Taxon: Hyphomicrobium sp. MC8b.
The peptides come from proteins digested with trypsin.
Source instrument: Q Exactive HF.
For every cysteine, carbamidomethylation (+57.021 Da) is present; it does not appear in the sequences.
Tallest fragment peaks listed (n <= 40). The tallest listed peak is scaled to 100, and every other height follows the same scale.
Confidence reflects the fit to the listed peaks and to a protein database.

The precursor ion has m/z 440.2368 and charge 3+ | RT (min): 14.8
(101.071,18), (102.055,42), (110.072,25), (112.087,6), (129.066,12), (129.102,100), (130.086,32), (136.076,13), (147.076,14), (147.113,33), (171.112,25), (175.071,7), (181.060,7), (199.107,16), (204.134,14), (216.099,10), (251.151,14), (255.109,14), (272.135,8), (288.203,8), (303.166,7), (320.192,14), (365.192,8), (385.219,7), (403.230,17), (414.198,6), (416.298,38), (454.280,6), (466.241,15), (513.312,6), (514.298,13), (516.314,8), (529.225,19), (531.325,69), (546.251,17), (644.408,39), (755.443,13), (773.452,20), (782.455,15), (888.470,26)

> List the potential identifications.
KSSQDEIDRLK
Chance of being right: 99%

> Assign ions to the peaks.
147.113 y1; 416.298 y3; 531.325 y4; 644.408 y5; 773.452 y6; 888.470 y7; 303.166 b3; 546.251 b5; 129.102 y1-H2O; 130.086 y1-NH3; 513.312 y4-H2O; 514.298 y4-NH3; 755.443 y6-H2O; 199.107 b2-NH3; 414.198 b4-NH3; 529.225 b5-NH3; 147.076 int(SS-CO); 175.071 int(SS); 216.099 int(SQ); 272.135 int(DR); 385.219 int(IDR); 101.071 imm Q; 102.055 imm E; 112.087 imm R-NH3

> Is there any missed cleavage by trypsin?
The sequence shows 2: after K1 and R9.

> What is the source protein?
Colicin import membrane protein (SAMN04488557_4039, A0A1I7NWH4, Hyphomicrobium facile), residues 70 to 80.